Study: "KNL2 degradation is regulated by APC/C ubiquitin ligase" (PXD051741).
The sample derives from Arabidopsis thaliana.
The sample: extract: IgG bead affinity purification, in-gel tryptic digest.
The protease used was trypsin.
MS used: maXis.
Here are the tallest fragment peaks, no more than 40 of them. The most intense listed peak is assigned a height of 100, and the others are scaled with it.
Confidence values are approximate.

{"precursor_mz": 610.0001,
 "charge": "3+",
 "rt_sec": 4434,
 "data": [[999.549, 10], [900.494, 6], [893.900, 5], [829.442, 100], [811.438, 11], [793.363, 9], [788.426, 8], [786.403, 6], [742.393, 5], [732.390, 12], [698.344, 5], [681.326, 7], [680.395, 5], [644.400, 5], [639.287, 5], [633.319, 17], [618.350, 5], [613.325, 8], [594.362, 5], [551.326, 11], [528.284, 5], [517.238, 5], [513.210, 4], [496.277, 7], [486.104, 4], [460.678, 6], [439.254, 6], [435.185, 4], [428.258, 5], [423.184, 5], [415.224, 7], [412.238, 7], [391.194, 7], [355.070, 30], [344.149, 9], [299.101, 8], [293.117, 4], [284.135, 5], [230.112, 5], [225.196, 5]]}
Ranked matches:
1) AIDILTAMAVPVELTDR, 0.90
Modified residues: none
Intensity explained: 47%
Peak annotations: [(391.194, "y3"), (415.224, "y7++"), (439.254, "int PVEL"), (633.319, "y5"), (680.395, "b7-H2O"), (732.390, "y6"), (811.438, "b8-H2O"), (829.442, "b8"), (900.494, "b9"), (999.549, "b10")]